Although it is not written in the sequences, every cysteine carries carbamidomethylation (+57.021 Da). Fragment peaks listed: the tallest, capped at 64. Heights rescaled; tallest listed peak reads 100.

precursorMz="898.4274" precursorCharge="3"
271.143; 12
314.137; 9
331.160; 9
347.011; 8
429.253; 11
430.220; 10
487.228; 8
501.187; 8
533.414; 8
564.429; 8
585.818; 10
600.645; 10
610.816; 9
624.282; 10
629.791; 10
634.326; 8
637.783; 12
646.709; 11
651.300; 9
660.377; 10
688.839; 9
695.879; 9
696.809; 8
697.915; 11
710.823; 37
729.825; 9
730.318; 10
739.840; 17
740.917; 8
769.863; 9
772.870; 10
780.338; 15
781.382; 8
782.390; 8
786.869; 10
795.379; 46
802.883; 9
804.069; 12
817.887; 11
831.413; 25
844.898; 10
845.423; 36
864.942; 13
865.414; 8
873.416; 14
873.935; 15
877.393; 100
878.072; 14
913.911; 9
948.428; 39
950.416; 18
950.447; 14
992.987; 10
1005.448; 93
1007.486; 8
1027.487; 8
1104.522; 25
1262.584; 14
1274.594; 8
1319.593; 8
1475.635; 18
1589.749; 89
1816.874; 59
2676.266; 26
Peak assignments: 780.338 [y7], 877.393 [y8 +P], 948.428 [y9 +A], 1005.448 [y10 +G], 1104.522 [y11 +V], 271.143 [b3 +NVG], 950.416 [b9], 1589.749 [b16], 795.379 [b16(2+)], 844.898 [b17(2+) +V], 873.416 [b18(2+) +G], 1816.874 [b19 +A], 992.987 [b21(2+) +PA], 487.228 [b5-H2O], 729.825 [b15-H2O(2+)], 730.318 [b15-NH3(2+)], 786.869 [b16-NH3(2+)], 331.160 [internal DKS]
Interpretation: NVGSFDKSDPDVGTGLVGAPACGDVMK (confidence 90%)
Modifications: only the fixed ones | Formula: C113H181N31O41S2 | Calculated monoisotopic mass: 2692.2473 Da | Precursor error: +4.9 ppm | Matched intensity: 51% | Residues whose order the peaks leave open: N1-G3, S4-D9, P10-L16, C22-K27

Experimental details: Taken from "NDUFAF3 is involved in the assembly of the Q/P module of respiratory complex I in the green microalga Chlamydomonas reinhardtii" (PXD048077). The sample derives from Chlamydomonas reinhardtii. The sample: material: purified mitochondria; extract: immunoprecipitation eluate. Peptides were produced with trypsin as the protease. MS/MS acquired on Q Exactive.